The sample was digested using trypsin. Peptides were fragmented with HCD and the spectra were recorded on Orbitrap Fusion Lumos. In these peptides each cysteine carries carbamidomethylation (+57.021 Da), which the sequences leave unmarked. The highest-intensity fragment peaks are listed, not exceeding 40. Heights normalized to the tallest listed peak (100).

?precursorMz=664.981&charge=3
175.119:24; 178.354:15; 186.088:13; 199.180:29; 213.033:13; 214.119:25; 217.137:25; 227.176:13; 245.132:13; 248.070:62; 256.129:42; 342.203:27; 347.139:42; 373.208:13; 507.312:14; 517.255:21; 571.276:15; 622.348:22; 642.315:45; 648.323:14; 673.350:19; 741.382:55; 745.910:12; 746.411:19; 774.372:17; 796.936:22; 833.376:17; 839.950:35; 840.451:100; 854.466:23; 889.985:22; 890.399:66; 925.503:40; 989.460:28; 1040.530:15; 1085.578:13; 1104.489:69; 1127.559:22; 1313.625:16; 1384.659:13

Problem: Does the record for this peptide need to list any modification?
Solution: No, there is none to report.

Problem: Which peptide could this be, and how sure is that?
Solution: {"SCVVYAGESDAIVAQMHR": 0.99}

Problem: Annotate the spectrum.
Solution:
ion	m/z
y1	175.119
b2	248.070
b3	347.139
y4	571.276
y5	642.315
y6	741.382
y14++	774.372
y7	854.466
y8	925.503
y9	1040.530
y10	1127.559
y12	1313.625
y13	1384.659
Probable second peptide in the scan: ILDVGCGVGGPMR (2+), giving b2 227.176, b3 342.203, y5 517.255, y8 833.376, y9 890.399, y10 989.460, y11 1104.489